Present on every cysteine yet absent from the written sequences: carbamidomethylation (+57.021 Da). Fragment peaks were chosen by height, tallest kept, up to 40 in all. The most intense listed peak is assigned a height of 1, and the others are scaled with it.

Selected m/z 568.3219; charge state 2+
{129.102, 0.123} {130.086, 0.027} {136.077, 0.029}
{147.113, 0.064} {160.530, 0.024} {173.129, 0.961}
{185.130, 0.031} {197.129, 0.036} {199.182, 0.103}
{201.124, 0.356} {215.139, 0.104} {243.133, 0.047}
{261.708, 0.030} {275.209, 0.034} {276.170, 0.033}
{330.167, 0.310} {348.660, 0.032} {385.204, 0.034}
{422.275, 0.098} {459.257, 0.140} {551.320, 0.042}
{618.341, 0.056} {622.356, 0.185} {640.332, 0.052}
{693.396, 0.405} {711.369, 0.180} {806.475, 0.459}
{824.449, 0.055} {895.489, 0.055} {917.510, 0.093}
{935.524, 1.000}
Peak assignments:
mz,ion
147.11,y1 +K
275.21,y2 +K
422.28,y3 +F
551.32,y4 +E
622.36,y5 +A
693.40,y6 +A
806.48,y7 +I
935.52,y8 +E
201.12,b2 +SI
330.17,b3 +E
129.10,y1-H2O
130.09,y1-NH3
917.51,y8-H2O
459.26,y8-H2O++
173.13,a2
185.13,IA internal
215.14,IE-CO internal
243.13,IE internal
276.17,FK internal
Ranked matches:
1. SIEIAAEFKK (99%)
Calculated mass: 1134.6285 Da; Share of listed intensity explained: 87%; Bonds covered: 8 of 9; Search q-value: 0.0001; From protein: E3 SUMO-protein ligase RanBP2-like (LOC113492734, A0A7E5VD10); Protein positions: 2087-2096; Organism: Trichoplusia ni; Order not fixed by the main ion series: S1-I2

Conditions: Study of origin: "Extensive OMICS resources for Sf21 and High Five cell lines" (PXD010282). Species listed for the study: Spodoptera frugiperda and Trichoplusia ni. Recorded for this sample: strain: High Five; material: cells; extract: tryptic peptides, high pH reversed-phase prefractionated; method: MaxQuant Andromeda peak list, HCD FTMS. enzyme=trypsin. Fragment m/z values are singly charged equivalents where a charge could be assigned, and as recorded otherwise.